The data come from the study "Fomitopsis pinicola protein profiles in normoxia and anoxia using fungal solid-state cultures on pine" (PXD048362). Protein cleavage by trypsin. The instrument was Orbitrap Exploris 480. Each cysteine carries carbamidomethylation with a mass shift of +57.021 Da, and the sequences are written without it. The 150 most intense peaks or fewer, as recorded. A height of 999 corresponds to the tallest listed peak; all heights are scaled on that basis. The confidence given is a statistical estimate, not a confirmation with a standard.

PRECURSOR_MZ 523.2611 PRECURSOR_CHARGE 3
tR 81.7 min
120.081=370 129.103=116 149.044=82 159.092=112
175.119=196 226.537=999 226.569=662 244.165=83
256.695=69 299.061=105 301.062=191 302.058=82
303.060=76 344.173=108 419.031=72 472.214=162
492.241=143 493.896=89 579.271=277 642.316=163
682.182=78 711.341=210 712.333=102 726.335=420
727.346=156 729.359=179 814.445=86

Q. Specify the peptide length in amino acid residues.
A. Peptide length = 13 residues.

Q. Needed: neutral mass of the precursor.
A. The expression (m/z − 1.00728) × 3 evaluates to 1566.761 Da.

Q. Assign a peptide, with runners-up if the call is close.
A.
#1 ARDEVASLFSMWR [0.99]

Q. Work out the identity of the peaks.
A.
mz,ion
726.335,y5
120.081,F immonium
579.271,y4
711.341,b7-H2O
175.119,y1
729.359,b7
642.316,b6
472.214,b4
492.241,y3
159.092,W immonium
344.173,y2-NH3
712.333,b7-NH3

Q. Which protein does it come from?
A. Proteasome subunit alpha type (FOMPIDRAFT_1022685, S8FND5, Fomitopsis schrenkii), residues 92 to 104.